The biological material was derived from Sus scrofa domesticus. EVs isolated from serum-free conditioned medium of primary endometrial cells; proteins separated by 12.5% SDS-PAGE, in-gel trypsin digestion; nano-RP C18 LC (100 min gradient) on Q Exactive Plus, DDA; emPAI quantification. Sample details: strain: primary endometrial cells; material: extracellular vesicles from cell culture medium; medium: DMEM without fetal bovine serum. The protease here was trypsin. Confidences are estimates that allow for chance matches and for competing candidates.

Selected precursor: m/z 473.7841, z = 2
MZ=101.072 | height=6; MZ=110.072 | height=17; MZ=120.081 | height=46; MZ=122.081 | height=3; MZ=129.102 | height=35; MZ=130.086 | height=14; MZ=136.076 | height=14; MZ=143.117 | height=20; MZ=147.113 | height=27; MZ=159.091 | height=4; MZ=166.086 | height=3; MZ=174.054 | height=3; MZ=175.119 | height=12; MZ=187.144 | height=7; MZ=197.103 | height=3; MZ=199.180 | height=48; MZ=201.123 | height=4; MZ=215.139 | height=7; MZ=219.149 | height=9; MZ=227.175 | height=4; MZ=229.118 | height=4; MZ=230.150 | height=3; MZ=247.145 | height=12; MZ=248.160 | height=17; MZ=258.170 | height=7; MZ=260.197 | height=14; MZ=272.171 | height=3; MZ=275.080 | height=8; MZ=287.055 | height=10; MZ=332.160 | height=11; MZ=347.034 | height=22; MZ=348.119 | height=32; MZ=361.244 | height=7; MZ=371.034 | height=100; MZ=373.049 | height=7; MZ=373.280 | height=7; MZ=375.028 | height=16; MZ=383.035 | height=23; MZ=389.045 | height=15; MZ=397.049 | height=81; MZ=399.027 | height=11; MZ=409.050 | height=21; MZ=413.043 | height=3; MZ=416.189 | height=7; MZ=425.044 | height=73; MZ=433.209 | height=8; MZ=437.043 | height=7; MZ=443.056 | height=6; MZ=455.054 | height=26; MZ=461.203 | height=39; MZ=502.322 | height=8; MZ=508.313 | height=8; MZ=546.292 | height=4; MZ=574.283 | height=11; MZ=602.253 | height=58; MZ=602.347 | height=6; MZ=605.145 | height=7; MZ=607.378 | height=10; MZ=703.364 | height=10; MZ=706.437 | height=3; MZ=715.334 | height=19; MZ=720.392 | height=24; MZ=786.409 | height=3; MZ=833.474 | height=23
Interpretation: IIDPFTIK
Probability correct: 90%
PTMs: none
Elemental formula: C46H75N9O12
Theoretical neutral mass: 945.5535 Da
Error: +0.1 ppm
Explained intensity: 28%
Backbone bonds with an ion: 6 of 7
Precursor neutral mass: 945.554 Da
Residues whose order the peaks leave open: D3-P4
Fragment matches:
MZ=101.072 | height=6 | assignment=?; MZ=110.072 | height=17 | assignment=?; MZ=120.081 | height=46 | assignment=imm(F); MZ=122.081 | height=3 | assignment=?; MZ=129.102 | height=35 | assignment=y1-H2O; MZ=130.086 | height=14 | assignment=y1-NH3; MZ=136.076 | height=14 | assignment=?; MZ=143.117 | height=20 | assignment=?; MZ=147.113 | height=27 | assignment=y1; MZ=159.091 | height=4 | assignment=?; MZ=166.086 | height=3 | assignment=?; MZ=174.054 | height=3 | assignment=?; MZ=175.119 | height=12 | assignment=?; MZ=187.144 | height=7 | assignment=?; MZ=197.103 | height=3 | assignment=?; MZ=199.180 | height=48 | assignment=a2; MZ=201.123 | height=4 | assignment=?; MZ=215.139 | height=7 | assignment=?; MZ=219.149 | height=9 | assignment=?; MZ=227.175 | height=4 | assignment=b2; MZ=229.118 | height=4 | assignment=?; MZ=230.150 | height=3 | assignment=?; MZ=247.145 | height=12 | assignment=?; MZ=248.160 | height=17 | assignment=?; MZ=258.170 | height=7 | assignment=?; MZ=260.197 | height=14 | assignment=y2; MZ=272.171 | height=3 | assignment=?; MZ=275.080 | height=8 | assignment=?; MZ=287.055 | height=10 | assignment=?; MZ=332.160 | height=11 | assignment=?; MZ=347.034 | height=22 | assignment=?; MZ=348.119 | height=32 | assignment=?; MZ=361.244 | height=7 | assignment=y3; MZ=371.034 | height=100 | assignment=?; MZ=373.049 | height=7 | assignment=?; MZ=373.280 | height=7 | assignment=?; MZ=375.028 | height=16 | assignment=?; MZ=383.035 | height=23 | assignment=?; MZ=389.045 | height=15 | assignment=?; MZ=397.049 | height=81 | assignment=?; MZ=399.027 | height=11 | assignment=?; MZ=409.050 | height=21 | assignment=?; MZ=413.043 | height=3 | assignment=?; MZ=416.189 | height=7 | assignment=?; MZ=425.044 | height=73 | assignment=?; MZ=433.209 | height=8 | assignment=?; MZ=437.043 | height=7 | assignment=?; MZ=443.056 | height=6 | assignment=?; MZ=455.054 | height=26 | assignment=?; MZ=461.203 | height=39 | assignment=internal DPFT; MZ=502.322 | height=8 | assignment=?; MZ=508.313 | height=8 | assignment=y4; MZ=546.292 | height=4 | assignment=?; MZ=574.283 | height=11 | assignment=?; MZ=602.253 | height=58 | assignment=?; MZ=602.347 | height=6 | assignment=?; MZ=605.145 | height=7 | assignment=?; MZ=607.378 | height=10 | assignment=?; MZ=703.364 | height=10 | assignment=y6-NH3; MZ=706.437 | height=3 | assignment=?; MZ=715.334 | height=19 | assignment=?; MZ=720.392 | height=24 | assignment=y6; MZ=786.409 | height=3 | assignment=?; MZ=833.474 | height=23 | assignment=y7
Likely interfering peptide: GRSDADLVVFLTK, charge 3, m/z 474.26; its peaks: 248.160 = y2; 416.189 = b4; 602.253 = b6; 607.378 = y5; 715.334 = b7